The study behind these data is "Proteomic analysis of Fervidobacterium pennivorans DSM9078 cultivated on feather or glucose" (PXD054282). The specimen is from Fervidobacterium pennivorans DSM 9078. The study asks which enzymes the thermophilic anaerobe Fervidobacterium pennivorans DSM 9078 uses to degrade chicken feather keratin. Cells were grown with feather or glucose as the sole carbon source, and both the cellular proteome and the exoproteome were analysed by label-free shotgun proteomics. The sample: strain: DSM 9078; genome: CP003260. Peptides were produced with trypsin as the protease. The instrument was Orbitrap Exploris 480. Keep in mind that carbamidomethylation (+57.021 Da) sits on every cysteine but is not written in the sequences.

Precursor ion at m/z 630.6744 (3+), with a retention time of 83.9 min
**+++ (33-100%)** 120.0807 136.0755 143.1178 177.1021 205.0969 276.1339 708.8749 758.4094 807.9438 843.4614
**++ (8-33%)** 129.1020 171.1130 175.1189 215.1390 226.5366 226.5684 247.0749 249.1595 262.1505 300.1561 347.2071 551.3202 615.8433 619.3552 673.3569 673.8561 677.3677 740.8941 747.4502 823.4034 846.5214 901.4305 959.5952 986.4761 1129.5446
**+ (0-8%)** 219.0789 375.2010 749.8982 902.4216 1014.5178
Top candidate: GFAVVADEIRKLAEESR
Posterior probability: 0.99
Other contenders: n/a
Mods: none; Elemental formula: C82H136N24O27; Calculated mass: 1889.0007 Da; Mass error: +0.4 ppm; Intensity explained: 69%; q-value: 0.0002; Protein's organism: Fervidobacterium pennivorans; Neutral mass: 1889.001 Da; Order taken from the database: G1-F2, I9-E15
Matched peaks:
y13 2+ 758.4094
a2 177.1021
y15 2+ 843.4614
y14 2+ 807.9438
b2 205.0969
y12 2+ 708.8749
immonium F 120.0807
b3 276.1339
int. AV-CO 143.1178
int. AV 171.1130
y2 262.1505
y10 2+ 615.8433
y1 175.1189
y9 2+ 551.3202
a4 347.2071
y11 2+ 13C 673.8561
y11 2+ 673.3569
y13-NH3 2+ 749.8982
b4 375.2010